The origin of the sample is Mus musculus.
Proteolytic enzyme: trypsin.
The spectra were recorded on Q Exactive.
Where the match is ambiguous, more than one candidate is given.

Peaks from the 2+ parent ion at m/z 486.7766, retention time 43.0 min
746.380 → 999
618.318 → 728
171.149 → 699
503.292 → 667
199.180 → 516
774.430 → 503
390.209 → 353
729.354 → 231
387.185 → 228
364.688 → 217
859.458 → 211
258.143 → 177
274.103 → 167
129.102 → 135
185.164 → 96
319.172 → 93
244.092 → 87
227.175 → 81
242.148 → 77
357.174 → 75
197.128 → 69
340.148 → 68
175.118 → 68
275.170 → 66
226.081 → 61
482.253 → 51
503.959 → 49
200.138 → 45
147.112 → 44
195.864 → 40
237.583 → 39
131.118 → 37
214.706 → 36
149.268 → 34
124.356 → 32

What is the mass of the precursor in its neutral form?
That works out to 971.539 Da: (m/z − 1.00728) × 2.

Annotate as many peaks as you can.
175.12: y1 +R | 319.17: y3 +SG | 390.21: y4 +A | 503.29: y5 +I | 618.32: y6 +D | 746.38: y7 +Q | 859.46: y8 +L | 227.18: b2 +IL | 729.35: y7-NH3 | 364.69: y7-H2O²⁺ | 199.18: a2 | 242.15: LQ internal | 244.09: QD internal | 357.17: LQD internal | 387.19: DIAS internal

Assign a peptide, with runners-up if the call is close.
* ILQDIASGR (very strong)

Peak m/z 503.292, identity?
m/z 503.292, ion y5, the last 5 residues (IASGR), charge 1+.

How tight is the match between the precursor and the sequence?
The deviation from the calculated m/z of 486.7773 is -1.4 ppm.